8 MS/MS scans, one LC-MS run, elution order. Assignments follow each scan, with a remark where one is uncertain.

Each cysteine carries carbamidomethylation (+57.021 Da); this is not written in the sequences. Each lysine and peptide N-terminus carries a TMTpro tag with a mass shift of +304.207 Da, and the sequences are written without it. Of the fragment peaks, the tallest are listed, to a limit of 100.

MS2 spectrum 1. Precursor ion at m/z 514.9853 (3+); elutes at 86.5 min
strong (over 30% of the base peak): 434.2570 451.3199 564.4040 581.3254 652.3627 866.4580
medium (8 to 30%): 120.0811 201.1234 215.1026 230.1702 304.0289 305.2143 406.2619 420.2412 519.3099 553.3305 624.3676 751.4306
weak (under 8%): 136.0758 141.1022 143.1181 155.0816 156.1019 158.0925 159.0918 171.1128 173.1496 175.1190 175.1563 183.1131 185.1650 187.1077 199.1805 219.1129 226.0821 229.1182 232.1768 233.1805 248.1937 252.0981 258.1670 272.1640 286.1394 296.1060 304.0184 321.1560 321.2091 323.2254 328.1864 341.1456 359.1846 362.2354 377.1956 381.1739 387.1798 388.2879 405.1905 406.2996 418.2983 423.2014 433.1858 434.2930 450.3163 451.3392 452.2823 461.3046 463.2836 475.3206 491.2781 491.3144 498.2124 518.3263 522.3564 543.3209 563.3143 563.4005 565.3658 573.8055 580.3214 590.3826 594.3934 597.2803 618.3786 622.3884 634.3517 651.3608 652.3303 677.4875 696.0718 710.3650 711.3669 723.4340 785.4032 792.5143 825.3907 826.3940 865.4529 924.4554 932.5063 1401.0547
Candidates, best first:
#1 EFAVDIIK, 0.99
PTMs: only the fixed ones; Calculated monoisotopic mass: 1541.9314 Da; Bond coverage: 7 of 7; From protein: inorganic diphosphatase (Ppa1, Q499R7); Organism: Rattus norvegicus; Neutral mass: 1541.934 Da
Matched peaks: [(120.0811, "immonium F"), (143.1181, "int(AV-CO)"), (171.1128, "int(AV)"), (187.1077, "int(VD-CO)"), (201.1234, "int(DI-CO)"), (215.1026, "int(VD)"), (219.1129, "int(FA)"), (229.1182, "int(DI)"), (286.1394, "int(AVD)"), (305.2143, "intact tag"), (328.1864, "int(VDI)"), (406.2619, "a1"), (434.2570, "b1"), (434.2930, "y1-NH3"), (451.3199, "y1"), (553.3305, "a2"), (563.3143, "b2-H2O"), (564.4040, "y2"), (581.3254, "b2"), (624.3676, "a3"), (634.3517, "b3-H2O"), (652.3627, "b3"), (677.4875, "y3"), (723.4340, "a4"), (751.4306, "b4"), (792.5143, "y4"), (866.4580, "b5")]

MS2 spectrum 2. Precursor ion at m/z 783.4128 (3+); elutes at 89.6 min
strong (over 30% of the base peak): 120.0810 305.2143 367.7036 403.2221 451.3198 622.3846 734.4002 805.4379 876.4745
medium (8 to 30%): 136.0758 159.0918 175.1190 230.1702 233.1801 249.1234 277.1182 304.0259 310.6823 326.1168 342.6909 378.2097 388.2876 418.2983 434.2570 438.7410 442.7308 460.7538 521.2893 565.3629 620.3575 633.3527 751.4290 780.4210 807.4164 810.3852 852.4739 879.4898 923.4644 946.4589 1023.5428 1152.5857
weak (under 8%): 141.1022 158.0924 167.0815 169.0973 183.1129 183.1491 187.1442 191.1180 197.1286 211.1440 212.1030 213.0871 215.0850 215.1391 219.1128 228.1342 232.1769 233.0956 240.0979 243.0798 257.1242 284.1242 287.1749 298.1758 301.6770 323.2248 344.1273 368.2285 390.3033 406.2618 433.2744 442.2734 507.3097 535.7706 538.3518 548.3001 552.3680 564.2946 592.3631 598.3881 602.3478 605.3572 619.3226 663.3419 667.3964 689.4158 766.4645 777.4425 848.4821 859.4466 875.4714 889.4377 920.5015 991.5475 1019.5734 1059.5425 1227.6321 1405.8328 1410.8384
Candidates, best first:
#1 HNQAEWVALNYVPFAER, 0.70
Neutral mass: 2347.217 Da
Matched peaks: [(120.0810, "immonium F"), (136.0758, "immonium Y"), (158.0924, "y1-NH3"), (159.0918, "immonium W"), (175.1190, "y1"), (305.2143, "intact tag"), (342.6909, "b3++"), (378.2097, "b4++"), (442.2734, "b1"), (442.7308, "b5++"), (535.7706, "b6++"), (619.3226, "y5"), (1152.5857, "b7-NH3")]

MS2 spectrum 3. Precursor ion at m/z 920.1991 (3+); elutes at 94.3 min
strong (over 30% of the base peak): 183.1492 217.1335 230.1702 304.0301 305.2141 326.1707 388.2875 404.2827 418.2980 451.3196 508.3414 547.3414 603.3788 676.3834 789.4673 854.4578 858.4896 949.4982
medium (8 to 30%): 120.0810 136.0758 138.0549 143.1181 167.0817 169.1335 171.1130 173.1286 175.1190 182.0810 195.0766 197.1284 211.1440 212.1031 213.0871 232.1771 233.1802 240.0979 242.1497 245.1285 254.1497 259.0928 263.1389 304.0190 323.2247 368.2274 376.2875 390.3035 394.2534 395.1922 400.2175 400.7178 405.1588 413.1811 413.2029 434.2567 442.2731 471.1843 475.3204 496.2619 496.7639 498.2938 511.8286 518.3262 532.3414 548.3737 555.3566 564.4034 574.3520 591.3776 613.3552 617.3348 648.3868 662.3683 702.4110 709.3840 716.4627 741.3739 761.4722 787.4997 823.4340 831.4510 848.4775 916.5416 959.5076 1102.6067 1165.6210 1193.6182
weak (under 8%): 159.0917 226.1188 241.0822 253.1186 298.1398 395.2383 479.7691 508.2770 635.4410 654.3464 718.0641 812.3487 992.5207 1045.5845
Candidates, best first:
#1 VAGALAEEGMGLEEITKK, 0.90
PTMs: only the fixed ones; Calculated monoisotopic mass: 2757.5768 Da; Bond coverage: 10 of 17; From protein: Triokinase/FMN cyclase (Tkfc, Q4KLZ6); Organism: Rattus norvegicus; Neutral mass: 2757.575 Da
Matched peaks: [(305.2141, "intact tag"), (376.2875, "a1"), (404.2827, "b1"), (451.3196, "y1"), (475.3204, "b2"), (532.3414, "b3"), (603.3788, "b4"), (716.4627, "b5"), (787.4997, "b6"), (916.5416, "b7"), (1045.5845, "b8"), (1102.6067, "b9")]

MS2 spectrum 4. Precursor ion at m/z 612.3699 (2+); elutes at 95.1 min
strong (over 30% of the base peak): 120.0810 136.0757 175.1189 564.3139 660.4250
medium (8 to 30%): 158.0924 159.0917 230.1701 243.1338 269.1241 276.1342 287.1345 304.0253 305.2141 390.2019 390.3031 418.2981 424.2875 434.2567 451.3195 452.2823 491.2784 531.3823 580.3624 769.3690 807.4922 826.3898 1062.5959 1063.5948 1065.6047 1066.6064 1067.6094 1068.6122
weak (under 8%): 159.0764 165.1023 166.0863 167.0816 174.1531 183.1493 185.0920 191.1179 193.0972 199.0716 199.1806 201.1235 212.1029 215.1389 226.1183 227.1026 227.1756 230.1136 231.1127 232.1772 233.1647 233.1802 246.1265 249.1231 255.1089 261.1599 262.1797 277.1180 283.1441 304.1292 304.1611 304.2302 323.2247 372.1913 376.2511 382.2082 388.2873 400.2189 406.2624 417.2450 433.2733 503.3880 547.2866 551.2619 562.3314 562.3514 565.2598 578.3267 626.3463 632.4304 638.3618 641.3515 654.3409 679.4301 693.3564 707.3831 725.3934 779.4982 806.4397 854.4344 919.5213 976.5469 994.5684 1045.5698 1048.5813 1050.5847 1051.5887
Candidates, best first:
#1 LIEFLER, 0.99
PTMs: only the fixed ones; Calculated monoisotopic mass: 1222.7246 Da; Bond coverage: 6 of 6; Neutral mass: 1222.725 Da
Matched peaks: [(120.0810, "immonium F"), (158.0924, "y1-NH3"), (175.1189, "y1"), (287.1345, "y2-NH3"), (304.1611, "y2"), (305.2141, "intact tag"), (372.1913, "int(IEF-H2O)"), (390.2019, "int(IEF)"), (390.3031, "a1"), (400.2189, "y3-NH3"), (417.2450, "y3"), (418.2981, "b1"), (503.3880, "a2"), (531.3823, "b2"), (547.2866, "y4-NH3"), (564.3139, "y4"), (632.4304, "a3"), (660.4250, "b3"), (693.3564, "y5"), (779.4982, "a4"), (806.4397, "y6"), (807.4922, "b4")]

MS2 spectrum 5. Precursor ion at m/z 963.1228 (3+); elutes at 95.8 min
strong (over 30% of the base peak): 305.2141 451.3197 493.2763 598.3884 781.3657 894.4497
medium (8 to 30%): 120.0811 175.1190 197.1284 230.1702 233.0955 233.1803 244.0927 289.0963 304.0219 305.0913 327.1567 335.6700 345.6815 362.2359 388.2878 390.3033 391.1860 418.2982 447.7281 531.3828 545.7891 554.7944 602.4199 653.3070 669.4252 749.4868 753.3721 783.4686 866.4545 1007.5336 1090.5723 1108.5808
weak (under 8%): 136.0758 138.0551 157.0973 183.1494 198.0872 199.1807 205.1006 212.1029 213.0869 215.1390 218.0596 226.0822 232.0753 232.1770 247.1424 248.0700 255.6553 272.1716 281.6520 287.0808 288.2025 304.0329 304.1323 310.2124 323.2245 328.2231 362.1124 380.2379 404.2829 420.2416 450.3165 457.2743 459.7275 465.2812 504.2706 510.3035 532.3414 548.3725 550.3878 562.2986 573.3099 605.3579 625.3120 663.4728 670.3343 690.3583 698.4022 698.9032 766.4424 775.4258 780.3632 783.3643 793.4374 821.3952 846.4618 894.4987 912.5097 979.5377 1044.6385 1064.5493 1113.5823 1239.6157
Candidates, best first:
#1 GMCQLITMACGSCSNENAFK, 0.99
PTMs: only the fixed ones; Calculated monoisotopic mass: 2886.3452 Da; Bond coverage: 14 of 19; From protein: 4-aminobutyrate aminotransferase, mitochondrial (Abat, P50554); Organism: Rattus norvegicus; Neutral mass: 2886.347 Da
Matched peaks: [(120.0811, "immonium F"), (197.1284, "int(IT-H2O)"), (205.1006, "int(TM-CO)"), (215.1390, "int(IT)"), (218.0596, "int(CG)"), (226.0822, "int(NE-H2O)"), (232.0753, "int(AC)"), (233.0955, "int(TM)"), (244.0927, "int(NE)"), (248.0700, "int(SC)"), (287.0808, "int(CGS-H2O)"), (289.0963, "int(CQ)"), (304.1323, "int(TMA)"), (305.0913, "int(CGS)"), (305.2141, "intact tag"), (310.2124, "int(LIT-H2O)"), (328.2231, "int(LIT)"), (362.1124, "int(CSN)"), (362.2359, "b1"), (451.3197, "y1"), (465.2812, "a2"), (493.2763, "b2"), (598.3884, "y2"), (625.3120, "a3"), (653.3070, "b3"), (669.4252, "y3"), (753.3721, "a4"), (766.4424, "y4-NH3"), (781.3657, "b4"), (783.4686, "y4"), (866.4545, "a5"), (894.4497, "b5"), (894.4987, "y5-H2O"), (912.5097, "y5"), (979.5377, "a6"), (1007.5336, "b6"), (1090.5723, "b7-H2O"), (1108.5808, "b7"), (1113.5823, "y7"), (1239.6157, "b8")]

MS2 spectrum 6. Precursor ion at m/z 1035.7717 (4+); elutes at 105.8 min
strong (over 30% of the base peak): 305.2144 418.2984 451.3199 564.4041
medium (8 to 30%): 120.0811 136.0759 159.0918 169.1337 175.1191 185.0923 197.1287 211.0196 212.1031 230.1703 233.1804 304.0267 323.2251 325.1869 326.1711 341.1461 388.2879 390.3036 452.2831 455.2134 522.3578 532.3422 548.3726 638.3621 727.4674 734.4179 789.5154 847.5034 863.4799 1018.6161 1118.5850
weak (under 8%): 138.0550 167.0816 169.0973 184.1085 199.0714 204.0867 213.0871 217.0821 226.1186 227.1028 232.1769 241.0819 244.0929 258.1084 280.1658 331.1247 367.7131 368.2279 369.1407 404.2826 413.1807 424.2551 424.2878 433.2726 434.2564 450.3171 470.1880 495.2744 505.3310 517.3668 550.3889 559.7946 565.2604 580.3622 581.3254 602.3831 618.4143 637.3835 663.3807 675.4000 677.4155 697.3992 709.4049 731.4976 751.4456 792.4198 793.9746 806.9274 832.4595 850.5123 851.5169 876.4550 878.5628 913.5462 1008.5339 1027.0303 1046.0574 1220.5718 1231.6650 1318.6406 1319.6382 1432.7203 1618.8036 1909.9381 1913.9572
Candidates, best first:
#1 LPSCNLEIIDHIVGNQPDQEM[+15.9949]ESASEWYLK, 0.90
PTMs: oxidation on M21; Calculated monoisotopic mass: 4139.0477 Da; Bond coverage: 9 of 29; From protein: 4-hydroxyphenylpyruvate dioxygenase (Hpd, P32755); Organism: Rattus norvegicus; Neutral mass: 4139.058 Da
Matched peaks: [(136.0759, "immonium Y"), (159.0918, "immonium W"), (305.2144, "intact tag"), (341.1461, "int(QPD)"), (390.3036, "a1"), (418.2984, "b1"), (451.3199, "y1"), (470.1880, "int(PDQE)"), (564.4041, "y2"), (602.3831, "b3"), (727.4674, "y3"), (876.4550, "b5"), (913.5462, "y4"), (1118.5850, "b7"), (1231.6650, "b8")]

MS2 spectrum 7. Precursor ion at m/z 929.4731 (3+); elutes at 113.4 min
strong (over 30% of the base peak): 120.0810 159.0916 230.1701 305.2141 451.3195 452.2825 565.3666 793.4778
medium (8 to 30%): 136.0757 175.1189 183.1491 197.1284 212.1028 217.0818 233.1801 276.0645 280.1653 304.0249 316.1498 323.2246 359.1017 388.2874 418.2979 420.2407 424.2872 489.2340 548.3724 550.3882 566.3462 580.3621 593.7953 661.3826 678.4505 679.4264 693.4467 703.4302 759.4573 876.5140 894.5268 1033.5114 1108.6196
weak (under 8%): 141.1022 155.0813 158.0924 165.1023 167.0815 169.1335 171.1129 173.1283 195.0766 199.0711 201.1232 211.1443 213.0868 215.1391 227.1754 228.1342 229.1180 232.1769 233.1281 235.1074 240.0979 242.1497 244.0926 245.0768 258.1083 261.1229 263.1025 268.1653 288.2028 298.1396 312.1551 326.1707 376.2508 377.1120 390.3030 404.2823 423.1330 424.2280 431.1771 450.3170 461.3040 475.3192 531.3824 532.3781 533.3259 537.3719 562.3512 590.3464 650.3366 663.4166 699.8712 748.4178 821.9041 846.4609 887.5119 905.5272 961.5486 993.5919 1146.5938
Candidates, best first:
#1 FLLDTVDFCDTWEM[+15.9949]LEK, 0.99
PTMs: oxidation on M14; Calculated monoisotopic mass: 2785.3840 Da; Bond coverage: 10 of 16; Neutral mass: 2785.397 Da
Matched peaks: [(120.0810, "immonium F"), (159.0916, "immonium W"), (298.1396, "int(DTV-H2O)"), (305.2141, "intact tag"), (316.1498, "int(DTV)"), (359.1017, "int(CDT-H2O)"), (377.1120, "int(CDT)"), (423.1330, "int(DFC)"), (424.2872, "a1"), (431.1771, "int(DTVD)"), (451.3195, "y1"), (452.2825, "b1"), (537.3719, "a2"), (562.3512, "y2-H2O"), (565.3666, "b2"), (580.3621, "y2"), (678.4505, "b3"), (693.4467, "y3"), (793.4778, "b4"), (876.5140, "b5-H2O"), (894.5268, "b5"), (905.5272, "y5-CH4SO"), (993.5919, "b6"), (1108.6196, "b7")]

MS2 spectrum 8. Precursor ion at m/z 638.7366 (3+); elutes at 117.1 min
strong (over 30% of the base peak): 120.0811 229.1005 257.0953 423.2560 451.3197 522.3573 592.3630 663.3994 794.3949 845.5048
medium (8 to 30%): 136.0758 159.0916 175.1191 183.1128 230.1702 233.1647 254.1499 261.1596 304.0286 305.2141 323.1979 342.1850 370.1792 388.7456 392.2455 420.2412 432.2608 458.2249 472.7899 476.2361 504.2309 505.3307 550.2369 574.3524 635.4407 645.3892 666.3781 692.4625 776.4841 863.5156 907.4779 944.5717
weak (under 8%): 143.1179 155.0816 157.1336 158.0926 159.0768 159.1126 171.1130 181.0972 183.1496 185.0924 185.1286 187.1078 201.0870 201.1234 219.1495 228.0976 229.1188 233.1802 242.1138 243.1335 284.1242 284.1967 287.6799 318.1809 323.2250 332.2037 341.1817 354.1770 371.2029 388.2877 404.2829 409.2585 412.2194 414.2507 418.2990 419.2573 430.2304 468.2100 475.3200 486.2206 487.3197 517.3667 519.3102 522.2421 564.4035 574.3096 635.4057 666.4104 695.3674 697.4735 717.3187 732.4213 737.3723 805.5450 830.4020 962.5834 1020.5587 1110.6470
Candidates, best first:
#1 SISALSVFLGLAK, 0.99
PTMs: only the fixed ones; Calculated monoisotopic mass: 1913.1847 Da; Bond coverage: 12 of 12; From protein: Long-chain fatty acid transport protein 5 (Slc27a5, Q9ES38); Organism: Rattus norvegicus; Neutral mass: 1913.188 Da
Matched peaks: [(120.0811, "immonium F"), (143.1179, "int(LG-CO)"), (157.1336, "int(AL-CO)"), (159.0768, "int(SA)"), (159.1126, "int(SV-CO)"), (171.1130, "int(LG)"), (183.1128, "int(IS-H2O)"), (185.1286, "int(AL)"), (187.1078, "int(SV)"), (201.1234, "int(IS)"), (233.1647, "int(FL-CO)"), (261.1596, "int(FL)"), (284.1967, "int(LGL)"), (305.2141, "intact tag"), (318.1809, "int(FLG)"), (392.2455, "b1"), (451.3197, "y1"), (487.3197, "b2-H2O"), (505.3307, "b2"), (522.3573, "y2"), (574.3524, "b3-H2O"), (592.3630, "b3"), (635.4057, "a4"), (635.4407, "y3"), (645.3892, "b4-H2O"), (663.3994, "b4"), (692.4625, "y4"), (776.4841, "b5"), (805.5450, "y5"), (845.5048, "b6-H2O"), (863.5156, "b6"), (944.5717, "b7-H2O"), (962.5834, "b7")]

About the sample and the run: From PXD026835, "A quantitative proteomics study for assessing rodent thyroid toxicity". The origin of the sample is Rattus norvegicus. Tissue lysed in RIPA buffer with inhibitors; SP3 digestion with trypsin; TMTpro 16-plex labelling; two fractions; nano-LC (UltiMate 3000, NanoMate ESI) on Q Exactive HF, top-15 data-dependent acquisition. The sample: strain: Wistar (RjHan:WI), male; material: liver; fraction: 2. Protease for the digest: trypsin. The mass spectrometer used was Q Exactive HF, with HCD as the fragmentation method.